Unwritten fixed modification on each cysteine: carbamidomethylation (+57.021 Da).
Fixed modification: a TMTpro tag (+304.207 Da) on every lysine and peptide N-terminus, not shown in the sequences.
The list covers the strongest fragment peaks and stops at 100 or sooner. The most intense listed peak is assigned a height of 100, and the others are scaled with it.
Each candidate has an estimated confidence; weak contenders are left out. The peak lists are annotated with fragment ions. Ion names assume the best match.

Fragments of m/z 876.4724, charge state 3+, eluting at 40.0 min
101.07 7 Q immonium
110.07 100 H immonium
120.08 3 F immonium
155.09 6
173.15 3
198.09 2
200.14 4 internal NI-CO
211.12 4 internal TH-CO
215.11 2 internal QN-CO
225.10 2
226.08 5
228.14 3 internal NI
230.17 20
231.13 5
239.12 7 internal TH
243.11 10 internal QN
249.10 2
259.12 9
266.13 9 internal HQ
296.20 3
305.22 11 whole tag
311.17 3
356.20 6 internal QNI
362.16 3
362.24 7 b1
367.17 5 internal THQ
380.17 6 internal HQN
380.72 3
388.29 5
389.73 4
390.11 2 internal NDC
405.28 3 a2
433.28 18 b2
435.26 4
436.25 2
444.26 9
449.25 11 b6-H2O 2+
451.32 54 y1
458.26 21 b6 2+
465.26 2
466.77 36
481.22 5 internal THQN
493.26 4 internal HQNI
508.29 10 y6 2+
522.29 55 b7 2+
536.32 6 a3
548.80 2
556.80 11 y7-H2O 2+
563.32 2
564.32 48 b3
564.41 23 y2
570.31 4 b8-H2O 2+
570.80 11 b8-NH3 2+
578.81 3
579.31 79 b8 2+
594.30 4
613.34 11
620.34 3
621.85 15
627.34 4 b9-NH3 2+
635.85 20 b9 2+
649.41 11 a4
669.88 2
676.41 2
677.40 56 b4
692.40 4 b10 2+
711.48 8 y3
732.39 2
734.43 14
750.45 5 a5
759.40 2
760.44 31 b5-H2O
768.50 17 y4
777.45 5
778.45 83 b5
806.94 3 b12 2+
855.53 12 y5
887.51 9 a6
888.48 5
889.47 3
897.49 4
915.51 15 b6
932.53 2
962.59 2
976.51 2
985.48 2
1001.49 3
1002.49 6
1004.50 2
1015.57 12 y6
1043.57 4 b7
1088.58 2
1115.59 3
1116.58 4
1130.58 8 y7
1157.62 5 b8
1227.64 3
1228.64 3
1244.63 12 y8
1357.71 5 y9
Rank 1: GAMITHQNIINDCSGFIK
ID confidence: secure
Next best: none in contention
Modifications: only the fixed ones
Precursor mass error: +3.7 ppm
Share of listed intensity explained: 78%
Cleavages seen: 17 of 17
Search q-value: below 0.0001
Residues the ladder does not order: none

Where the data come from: Organism(s): Mus musculus. Recorded for this sample: material: medial prefrontal cortex. Protease for the digest: trypsin. The instrument used was Orbitrap Fusion Lumos.